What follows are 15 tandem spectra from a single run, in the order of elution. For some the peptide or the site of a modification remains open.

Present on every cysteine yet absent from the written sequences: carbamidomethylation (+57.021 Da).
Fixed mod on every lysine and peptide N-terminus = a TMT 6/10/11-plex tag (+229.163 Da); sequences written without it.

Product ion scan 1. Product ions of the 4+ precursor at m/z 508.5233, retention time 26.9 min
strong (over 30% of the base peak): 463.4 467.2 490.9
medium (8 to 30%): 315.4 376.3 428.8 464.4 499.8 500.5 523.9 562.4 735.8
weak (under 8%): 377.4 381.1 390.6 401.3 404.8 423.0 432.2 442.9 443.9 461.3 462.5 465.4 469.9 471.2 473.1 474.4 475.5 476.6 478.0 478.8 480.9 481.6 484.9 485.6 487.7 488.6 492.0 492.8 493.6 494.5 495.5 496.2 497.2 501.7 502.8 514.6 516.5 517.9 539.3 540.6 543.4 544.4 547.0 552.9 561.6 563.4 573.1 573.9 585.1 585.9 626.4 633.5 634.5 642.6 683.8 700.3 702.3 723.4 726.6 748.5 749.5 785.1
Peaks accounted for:
- b11 3+, 490.9
- b10 3+, 467.2
- y2, 463.4
- b12 3+, 523.9
- b11 2+, 735.8
- b9 3+ or y10-H2O 3+, 428.8
- y2 M+1, 464.4
- y3, 562.4
- b3 2+, 315.4
- y1, 376.3
- y4, 633.5
- y3 M+1, 563.4
- y4 M+1, 634.5
- b7 2+, 516.5
- y1 M+1, 377.4
What it could be:
  RQDTLMGHDDAVSK - secure
Source protein: Protein FAN (NSMAF, Q92636) | Residues whose order the peaks leave open: R1-D3, T4-G7, H8-D10

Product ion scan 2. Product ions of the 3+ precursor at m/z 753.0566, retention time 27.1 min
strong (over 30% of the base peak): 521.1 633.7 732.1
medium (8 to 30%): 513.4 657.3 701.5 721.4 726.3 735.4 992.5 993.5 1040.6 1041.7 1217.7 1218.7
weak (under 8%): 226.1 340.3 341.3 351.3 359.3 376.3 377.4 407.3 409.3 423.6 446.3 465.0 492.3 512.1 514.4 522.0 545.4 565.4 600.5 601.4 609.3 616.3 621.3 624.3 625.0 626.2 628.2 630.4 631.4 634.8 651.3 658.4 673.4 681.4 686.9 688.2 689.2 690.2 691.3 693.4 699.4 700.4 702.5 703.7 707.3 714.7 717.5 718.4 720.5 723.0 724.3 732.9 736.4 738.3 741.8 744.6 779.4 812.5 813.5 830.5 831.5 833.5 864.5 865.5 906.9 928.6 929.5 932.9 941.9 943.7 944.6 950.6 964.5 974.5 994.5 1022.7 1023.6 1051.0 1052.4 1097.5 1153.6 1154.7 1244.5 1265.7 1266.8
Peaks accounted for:
- y7 2+, 521.1
- y9 2+, 633.7
- b7, 992.5
- y7, 1040.6
- b7 M+1, 993.5
- y4, 701.5
- b9, 1217.7
- y2, 513.4
- b5, 717.5
- y3, 600.5
- y1, 376.3
- y5, 830.5
- b4, 630.4
- b6, 864.5
- y4 M+1, 702.5
- b2, 446.3
- y5 M+1, 831.5
- b9 2+, 609.3
- y9, 1265.7
- b5-H2O, 699.4
- b6 M+1, 865.5
- b8 2+, 545.4
- y3 M+1, 601.4
- b5 M+1, 718.4
- y2 M+1, 514.4
- b7-H2O, 974.5
- b4 M+1, 631.4
- b5-H2O M+1, 700.4
- y1 M+1, 377.4
What it could be:
  ESPSSM[Oxidation]QPQPLETSHK - secure
Source protein: Zinc finger and SCAN domain-containing protein 21 (ZSCAN21, Q9Y5A6) | Residues whose order the peaks leave open: E1-S2, P3-S4, P10-L11

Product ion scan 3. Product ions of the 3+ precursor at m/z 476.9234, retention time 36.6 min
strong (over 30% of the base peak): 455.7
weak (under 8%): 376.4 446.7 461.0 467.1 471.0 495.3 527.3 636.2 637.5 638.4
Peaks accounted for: no ion series assigned
What it could be:
  M[Oxidation]REEFDK - probable
Source protein: Cleavage and polyadenylation specificity factor subunit 5 (NUDT21, O43809) | Residues whose order the peaks leave open: M1-K7

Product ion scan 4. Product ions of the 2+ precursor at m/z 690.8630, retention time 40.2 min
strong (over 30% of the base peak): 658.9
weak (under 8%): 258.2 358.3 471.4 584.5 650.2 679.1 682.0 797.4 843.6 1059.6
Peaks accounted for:
- b7, 1059.6
- b3, 584.5
- b1, 358.3
- b2, 471.4
- b5, 843.6
What it could be:
  QLIMQSEM[Oxidation]R - favoured
  QLIM[Oxidation]QSEMR - outside chance
Positional isomers that this scan does not fully resolve.
Source protein: Plasminogen receptor (KT) (PLGRKT, Q9HBL7)

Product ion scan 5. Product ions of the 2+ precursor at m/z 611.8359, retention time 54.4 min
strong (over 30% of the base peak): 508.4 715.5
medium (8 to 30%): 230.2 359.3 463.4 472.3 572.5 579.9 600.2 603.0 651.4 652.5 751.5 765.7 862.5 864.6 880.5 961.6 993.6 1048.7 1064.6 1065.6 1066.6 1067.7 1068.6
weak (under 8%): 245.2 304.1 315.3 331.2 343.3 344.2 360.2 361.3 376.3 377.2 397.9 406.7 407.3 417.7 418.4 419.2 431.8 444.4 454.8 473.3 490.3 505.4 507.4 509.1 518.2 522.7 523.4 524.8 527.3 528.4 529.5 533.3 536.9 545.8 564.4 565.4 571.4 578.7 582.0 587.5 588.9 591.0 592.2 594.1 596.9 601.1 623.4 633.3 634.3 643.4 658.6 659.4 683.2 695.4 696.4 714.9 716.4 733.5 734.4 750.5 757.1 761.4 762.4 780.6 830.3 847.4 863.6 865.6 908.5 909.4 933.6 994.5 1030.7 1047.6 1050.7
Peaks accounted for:
- b4, 715.5
- y4, 508.4
- p-H2O 2+, 603.0
- b2, 472.3
- y6, 751.5
- b6, 961.6
- b5, 862.5
- y7, 880.5
- b7, 1048.7
- a3, 572.5
- b2 M+1, 473.3
- b4 M+1, 716.4
- b5 M+1, 863.6
- y2-NH3, 245.2
- y5, 623.4
- y4-H2O, 490.3
- b7-H2O, 1030.7
- a1, 315.3
- a2, 444.4
What it could be:
  LEQDFVSR - secure
Source protein: DNA excision repair protein ERCC-1 (ERCC1, P07992) | Residues whose order the peaks leave open: none

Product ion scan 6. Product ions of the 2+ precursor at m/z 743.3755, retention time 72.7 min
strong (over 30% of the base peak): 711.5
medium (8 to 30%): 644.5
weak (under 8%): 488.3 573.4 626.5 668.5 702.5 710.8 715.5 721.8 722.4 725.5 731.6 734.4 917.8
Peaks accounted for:
- p-H2O 2+, 734.4
What it could be:
  EEM[Oxidation]ETLSVFR - uncertain

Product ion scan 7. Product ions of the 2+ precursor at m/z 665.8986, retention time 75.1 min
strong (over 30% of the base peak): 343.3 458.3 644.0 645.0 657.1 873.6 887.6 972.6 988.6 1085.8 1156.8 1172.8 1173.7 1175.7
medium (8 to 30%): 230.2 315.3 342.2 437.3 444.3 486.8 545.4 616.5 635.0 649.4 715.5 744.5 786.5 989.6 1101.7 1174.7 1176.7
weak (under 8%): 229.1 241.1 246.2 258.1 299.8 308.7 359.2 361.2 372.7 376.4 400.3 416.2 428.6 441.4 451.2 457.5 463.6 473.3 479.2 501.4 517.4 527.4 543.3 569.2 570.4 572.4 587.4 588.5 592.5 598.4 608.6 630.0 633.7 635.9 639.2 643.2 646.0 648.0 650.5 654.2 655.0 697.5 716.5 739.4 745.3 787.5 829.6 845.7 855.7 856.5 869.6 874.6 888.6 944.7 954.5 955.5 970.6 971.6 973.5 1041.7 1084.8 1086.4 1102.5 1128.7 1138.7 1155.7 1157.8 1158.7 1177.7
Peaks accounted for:
- y9, 988.6
- b6, 873.6
- p-H2O 2+, 657.1
- y4, 458.3
- b7, 972.6
- y8, 887.6
- b1, 343.3
- b9, 1156.8
- b8, 1085.8
- b4, 616.5
- b5, 744.5
- y7, 786.5
- a1, 315.3
- b3, 545.4
- b2 or y8 2+, 444.3
- y6, 715.5
- y3-NH3, 342.2
- y9 M+1, 989.6
- y5, 587.4
- b3-H2O, 527.4
- y2-NH3, 229.1
- y9-H2O, 970.6
- y3, 359.2
- b4-H2O, 598.4
- b7 M+1, 973.5
- y8-H2O, 869.6
- b7-H2O, 954.5
- y2, 246.2
- y6-H2O, 697.5
- b6 M+1, 874.6
- y8 M+1, 888.6
- b9 M+1, 1157.8
- b5 M+1, 745.3
- y7 M+1, 787.5
What it could be:
  LTTAQEVLAR - secure
Source protein: DNA replication factor Cdt1 (CDT1, Q9H211) | Residues whose order the peaks leave open: none

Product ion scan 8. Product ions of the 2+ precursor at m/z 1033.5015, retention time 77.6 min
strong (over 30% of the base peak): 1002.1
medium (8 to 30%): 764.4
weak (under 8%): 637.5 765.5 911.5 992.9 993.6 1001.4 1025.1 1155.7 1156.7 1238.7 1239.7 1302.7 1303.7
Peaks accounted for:
- b5, 764.4
- b5 M+1, 765.5
- y8, 1302.7
- y7, 1155.7
- y3, 637.5
What it could be:
  AGYQDM[Oxidation]PEYENFK - probable
Source protein: Protein transport protein Sec23B (SEC23B, Q15437) | Residues whose order the peaks leave open: A1-D5, P7-E10, N11-K13

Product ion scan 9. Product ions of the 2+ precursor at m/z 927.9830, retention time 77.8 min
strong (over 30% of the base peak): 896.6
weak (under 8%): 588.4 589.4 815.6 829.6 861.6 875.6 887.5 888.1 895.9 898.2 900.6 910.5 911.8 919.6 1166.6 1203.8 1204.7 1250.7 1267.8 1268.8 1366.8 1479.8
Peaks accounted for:
- y5, 588.4
- y5 M+1, 589.4
What it could be:
  M[Oxidation]LSLNNYSVPQSTR - uncertain

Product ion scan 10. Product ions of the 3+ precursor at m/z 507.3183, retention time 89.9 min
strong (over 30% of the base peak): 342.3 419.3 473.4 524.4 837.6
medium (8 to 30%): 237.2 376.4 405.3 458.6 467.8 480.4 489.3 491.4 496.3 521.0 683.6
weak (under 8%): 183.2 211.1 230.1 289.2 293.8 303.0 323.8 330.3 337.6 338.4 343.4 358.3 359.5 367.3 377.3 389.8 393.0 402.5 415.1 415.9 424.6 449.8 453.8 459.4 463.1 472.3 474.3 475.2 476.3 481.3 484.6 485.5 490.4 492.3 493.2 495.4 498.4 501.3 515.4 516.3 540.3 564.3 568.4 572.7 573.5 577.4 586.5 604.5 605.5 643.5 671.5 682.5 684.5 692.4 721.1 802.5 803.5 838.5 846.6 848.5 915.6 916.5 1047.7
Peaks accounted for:
- y2, 473.4
- b7 2+, 524.4
- b5 2+, 419.3
- b5, 837.6
- y4 2+, 342.3
- y4, 683.6
- b6 2+, 467.8
- b2, 480.4
- y7 2+, 521.0
- y1, 376.4
- y2 2+, 237.2
- y2 M+1, 474.3
- b3 2+, 289.2
- y3, 586.5
- b5 M+1, 838.5
- y6 2+, 472.3
- b7, 1047.7
- b7-H2O 2+, 515.4
- y4 M+1, 684.5
- y1-H2O, 358.3
- y1 M+1, 377.3
- b2 M+1, 481.3
What it could be:
  HLPPYPLPK - secure
Source protein: Ribonuclease 3 (DROSHA, Q9NRR4) | Residues whose order the peaks leave open: H1-L2, P4-Y5

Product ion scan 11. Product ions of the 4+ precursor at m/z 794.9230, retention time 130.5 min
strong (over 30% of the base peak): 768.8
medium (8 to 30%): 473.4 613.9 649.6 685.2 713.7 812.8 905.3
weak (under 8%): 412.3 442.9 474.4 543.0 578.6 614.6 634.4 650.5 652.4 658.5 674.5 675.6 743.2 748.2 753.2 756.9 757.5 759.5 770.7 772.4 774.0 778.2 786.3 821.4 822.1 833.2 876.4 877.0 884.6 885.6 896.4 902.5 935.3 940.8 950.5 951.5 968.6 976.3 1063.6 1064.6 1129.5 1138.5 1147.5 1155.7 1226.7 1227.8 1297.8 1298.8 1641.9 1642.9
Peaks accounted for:
- y13 2+, 768.8
- b14 2+, 713.7
- b13 2+, 685.2
- b12 2+, 649.6
- b16-H2O 2+, 812.8
- y2, 473.4
- y16 2+, 905.3
- b11 2+ or y10-H2O 2+, 613.9
- y14 2+, 833.2
- b4, 674.5
- b15-H2O 2+, 748.2
- b16 2+, 821.4
- y6, 884.6
- y6 2+, 442.9
- b15 2+, 756.9
- y2 M+1, 474.4
- b23 2+, 1147.5
- y17 2+, 940.8
- y15 2+, 876.4
- b4 M+1, 675.6
- b16, 1641.9
- b16 M+1, 1642.9
What it could be:
  LLSMPGAQGAAAAGSEPPPATTSPEGQPK - probable
Source protein: Histone-lysine N-methyltransferase EHMT2 (EHMT2, Q96KQ7) | Residues whose order the peaks leave open: L1-M4, P5-A12, P17-S23, P24-Q27, P28-K29

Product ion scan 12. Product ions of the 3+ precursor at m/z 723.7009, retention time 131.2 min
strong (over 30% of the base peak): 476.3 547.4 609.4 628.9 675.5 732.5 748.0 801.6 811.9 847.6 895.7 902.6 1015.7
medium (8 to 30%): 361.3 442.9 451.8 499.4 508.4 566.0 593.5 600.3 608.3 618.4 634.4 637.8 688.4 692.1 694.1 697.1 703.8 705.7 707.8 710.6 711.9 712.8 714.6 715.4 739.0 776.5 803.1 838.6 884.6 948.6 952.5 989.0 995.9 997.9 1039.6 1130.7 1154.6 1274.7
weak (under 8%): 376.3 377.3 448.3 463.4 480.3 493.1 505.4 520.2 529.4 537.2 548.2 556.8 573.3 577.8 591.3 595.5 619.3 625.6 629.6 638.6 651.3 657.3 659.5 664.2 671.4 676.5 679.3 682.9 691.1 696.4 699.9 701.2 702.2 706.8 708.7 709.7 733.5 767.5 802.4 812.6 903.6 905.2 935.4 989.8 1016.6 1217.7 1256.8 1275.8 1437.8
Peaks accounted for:
- b10-H2O 2+, 628.9
- y8, 732.5
- y7, 675.5
- b15 2+, 847.6
- b14 2+, 811.9
- b5, 801.6
- y5, 547.4
- y4, 476.3
- b7, 1015.7
- b6, 902.6
- b9 2+, 609.4
- b12 2+, 748.0
- b13 2+, 776.5
- b6 2+, 451.8
- b10 2+, 637.8
- b10, 1274.7
- y10, 952.5
- y6, 618.4
- b11-H2O 2+, 710.6
- b18-H2O 2+, 989.0
- b17 2+, 948.6
- b8, 1130.7
- y3, 361.3
- b6-H2O, 884.6
- y12, 1154.6
- y11, 1039.6
- b12-H2O 2+, 739.0
- b15-H2O 2+, 838.6
- b14-H2O 2+, 803.1
- y13 2+, 634.4
- b4, 688.4
- y12 2+, 577.8
- y5-H2O, 529.4
- y8 M+1, 733.5
- y9 2+, 448.3
- y7 M+1, 676.5
- b9, 1217.7
- b11, 1437.8
- b6 M+1, 903.6
- b13-H2O 2+, 767.5
- b16 2+, 905.2
- y6 M+1, 619.3
- y5 M+1, 548.2
- b10 M+1, 1275.8
- b5 M+1, 802.4
- b7 M+1, 1016.6
What it could be:
  TLEDLTLDSGYGGAADSVR - secure
Source protein: Ankyrin repeat- and BTB/POZ domain-containing protein 3 (ABTB3, A6QL63) | Residues whose order the peaks leave open: T1-D4, V18-R19

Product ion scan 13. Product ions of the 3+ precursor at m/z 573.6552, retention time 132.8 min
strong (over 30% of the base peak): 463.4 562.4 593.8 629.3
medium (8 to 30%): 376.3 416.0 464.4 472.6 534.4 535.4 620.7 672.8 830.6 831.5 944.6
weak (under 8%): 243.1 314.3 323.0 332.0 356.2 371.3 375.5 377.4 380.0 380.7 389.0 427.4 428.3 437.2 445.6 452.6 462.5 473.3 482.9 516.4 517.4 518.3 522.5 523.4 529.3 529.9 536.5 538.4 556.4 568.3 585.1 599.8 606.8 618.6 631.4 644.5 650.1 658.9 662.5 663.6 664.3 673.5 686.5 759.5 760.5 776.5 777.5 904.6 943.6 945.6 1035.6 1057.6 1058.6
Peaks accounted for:
- b9 2+, 629.3
- y2, 463.4
- b8 2+, 593.8
- y3, 534.4
- b6 2+, 472.6
- b10 2+, 672.8
- y2 M+1, 464.4
- y1, 376.3
- y3 M+1, 535.4
- b5 2+, 416.0
- b5, 830.6
- b6, 943.6
- y5 2+, 389.0
- y4, 662.5
- b4, 759.5
- y1 M+1, 377.4
- b7 2+, 529.3
- y5, 776.5
- y3-H2O, 516.4
- y6 2+, 445.6
- y4 2+, 332.0
- b7, 1057.6
- y5 M+1, 777.5
- y3-H2O M+1, 517.4
What it could be:
  DWVEALNQASK - secure
Source protein: Pleckstrin homology domain-containing family A member 2 (PLEKHA2, Q9HB19) | Residues whose order the peaks leave open: D1-E4

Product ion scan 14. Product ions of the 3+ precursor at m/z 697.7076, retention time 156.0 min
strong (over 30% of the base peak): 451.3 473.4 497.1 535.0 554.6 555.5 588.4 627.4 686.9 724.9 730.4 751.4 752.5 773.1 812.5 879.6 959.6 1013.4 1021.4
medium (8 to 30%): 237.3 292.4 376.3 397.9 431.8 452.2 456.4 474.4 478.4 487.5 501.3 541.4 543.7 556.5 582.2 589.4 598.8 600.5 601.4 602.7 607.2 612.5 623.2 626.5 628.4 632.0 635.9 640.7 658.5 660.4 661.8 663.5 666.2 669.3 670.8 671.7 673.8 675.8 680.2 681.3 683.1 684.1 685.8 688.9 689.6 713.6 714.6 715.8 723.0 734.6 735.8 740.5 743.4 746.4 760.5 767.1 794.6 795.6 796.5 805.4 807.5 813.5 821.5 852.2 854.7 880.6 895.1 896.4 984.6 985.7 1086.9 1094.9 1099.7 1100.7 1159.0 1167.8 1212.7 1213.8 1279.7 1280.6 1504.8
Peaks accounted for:
- y5, 751.4
- y4, 588.4
- y8 2+, 554.6
- y3, 451.3
- y7 2+, 497.1
- y6, 879.6
- b9, 1099.7
- b4, 626.5
- b5, 713.6
- y5 2+, 376.3
- y10 2+, 640.7
- b9 M+1, 1100.7
- y4 M+1, 589.4
- b2, 456.4
- b8, 984.6
- b8 M+1, 985.7
- b6-H2O, 794.6
- y3 M+1, 452.2
- b9-H2O 2+, 541.4
- y10, 1279.7
- b10, 1212.7
- b10 2+, 607.2
What it could be:
  LLVASVGDDLQYHFER - secure
Source protein: Golgin-45 (BLZF1, Q9H2G9) | Residues whose order the peaks leave open: L1-L2, V3-A4, G7-D8, F14-R16

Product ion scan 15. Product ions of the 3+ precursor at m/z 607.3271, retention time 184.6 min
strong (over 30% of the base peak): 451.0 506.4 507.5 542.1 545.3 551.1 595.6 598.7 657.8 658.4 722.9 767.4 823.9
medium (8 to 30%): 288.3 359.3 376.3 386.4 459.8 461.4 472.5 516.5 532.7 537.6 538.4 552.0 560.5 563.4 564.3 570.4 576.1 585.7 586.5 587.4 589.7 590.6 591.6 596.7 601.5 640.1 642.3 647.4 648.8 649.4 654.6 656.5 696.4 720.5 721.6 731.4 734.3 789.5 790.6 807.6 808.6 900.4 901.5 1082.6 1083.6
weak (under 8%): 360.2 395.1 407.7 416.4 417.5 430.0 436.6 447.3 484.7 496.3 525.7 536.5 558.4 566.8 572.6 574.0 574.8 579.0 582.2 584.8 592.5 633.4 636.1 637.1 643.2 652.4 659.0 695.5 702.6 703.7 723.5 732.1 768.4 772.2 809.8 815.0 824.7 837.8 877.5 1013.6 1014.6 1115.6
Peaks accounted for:
- b7 2+, 507.5
- b12 2+, 767.4
- b8 2+, 551.1
- y4, 506.4
- b6 2+, 451.0
- b10 2+, 657.8
- y7, 807.6
- b6, 900.4
- y2, 288.3
- y6, 720.5
- y3, 359.3
- y10 2+, 589.7
- y11 2+, 654.6
- y7-H2O, 789.5
- p-H2O 3+, 601.5
- b8-H2O, 1082.6
- b4, 642.3
- b11 2+, 731.4
- b2, 416.4
- y3 M+1, 360.2
- b7, 1013.6
What it could be:
  ADPEEELSLTFALR - probable
Source protein: Tripeptidyl-peptidase 1 (TPP1, O14773) | Residues whose order the peaks leave open: A1-D2, L9-T10, L13-R14

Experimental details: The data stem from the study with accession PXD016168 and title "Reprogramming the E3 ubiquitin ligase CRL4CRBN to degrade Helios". The sample originates from Homo sapiens. Experimental condition: run type: fraction series; strain: Jurkat; material: cells; health: T-cell acute lymphoblastic leukemia cell line; time: 4 hours; tmt channels: vehicle (DMSO) x3, ALV1 1 µM, ALV2 1 µM; fraction: 17. Digestion protease: trypsin. MS instrument: Orbitrap Fusion Lumos | fragmentation: CID. Low-resolution MS/MS; allow 0.5 m/z on fragment masses.